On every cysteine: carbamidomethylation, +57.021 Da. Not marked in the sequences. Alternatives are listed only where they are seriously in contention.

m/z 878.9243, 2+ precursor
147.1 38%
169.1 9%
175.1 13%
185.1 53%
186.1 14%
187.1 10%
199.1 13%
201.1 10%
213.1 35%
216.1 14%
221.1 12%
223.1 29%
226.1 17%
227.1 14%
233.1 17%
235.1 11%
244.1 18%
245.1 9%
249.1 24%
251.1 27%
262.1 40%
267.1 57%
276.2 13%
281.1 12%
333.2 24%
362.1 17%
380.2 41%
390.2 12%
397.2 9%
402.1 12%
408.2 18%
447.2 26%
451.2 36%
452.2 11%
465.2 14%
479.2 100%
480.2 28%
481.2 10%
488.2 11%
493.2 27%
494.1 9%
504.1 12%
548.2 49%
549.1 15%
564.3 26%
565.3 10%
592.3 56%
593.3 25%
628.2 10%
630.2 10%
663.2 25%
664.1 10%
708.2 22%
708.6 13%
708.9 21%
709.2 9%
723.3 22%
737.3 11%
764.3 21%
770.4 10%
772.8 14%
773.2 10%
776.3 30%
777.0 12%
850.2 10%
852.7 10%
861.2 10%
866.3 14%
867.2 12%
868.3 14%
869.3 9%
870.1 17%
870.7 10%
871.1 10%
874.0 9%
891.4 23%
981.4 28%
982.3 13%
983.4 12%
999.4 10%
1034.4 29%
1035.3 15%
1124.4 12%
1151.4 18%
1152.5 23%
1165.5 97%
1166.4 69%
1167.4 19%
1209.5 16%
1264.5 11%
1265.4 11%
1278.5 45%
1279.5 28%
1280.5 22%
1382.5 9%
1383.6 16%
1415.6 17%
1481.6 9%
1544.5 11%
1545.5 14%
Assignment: VIEHIME[Methyl]DLDTNADK (fairly high)
Modifications: methylation on E7 | Calculated monoisotopic mass: 1755.8349 Da | Precursor error: -0.5 ppm | Explained intensity: 53% | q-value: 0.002 | Protein match: Protein S100-A9 (S100A9, P06702) | Protein's organism: Homo sapiens | Measured neutral mass: 1755.834 Da | Residues the ladder does not order: V1-I2
Fragment matches: {"479.2": "b(4)", "1165.5": "y(10)", "1166.4": "y(10) isotope", "592.3": "b(5)", "185.1": "a(2)", "548.2": "y(5)", "1278.5": "y(11)", "262.1": "y(2)", "147.1": "y(1)", "451.2": "a(4)", "213.1": "b(2)", "776.3": "y(7)", "1034.4": "y(9)", "1279.5": "y(11) isotope", "981.4": "b(8)", "480.2": "b(4) isotope", "564.3": "a(5)", "447.2": "y(4)", "593.3": "b(5) isotope", "663.2": "y(6)", "333.2": "y(3)", "891.4": "y(8)", "723.3": "b(6)", "244.1": "y(2)-H2O", "1415.6": "y(12)", "870.1": "precursor-H2O++", "1209.5": "b(10)", "1035.3": "y(9) isotope", "549.1": "y(5) isotope", "772.8": "y(13)++", "866.3": "b(7)", "982.3": "b(8) isotope", "1544.5": "y(13)", "664.1": "y(6) isotope"}

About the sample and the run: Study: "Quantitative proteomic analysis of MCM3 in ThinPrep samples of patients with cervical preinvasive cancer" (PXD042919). The sample analysed here came from Homo sapiens. Sample details: material: cervical cytology cells (ThinPrep liquid-based sample); method: Orbitrap Fusion Lumos, DDA. Protein digestion was performed with trypsin. The fragment scans are low resolution (about ±0.5 m/z).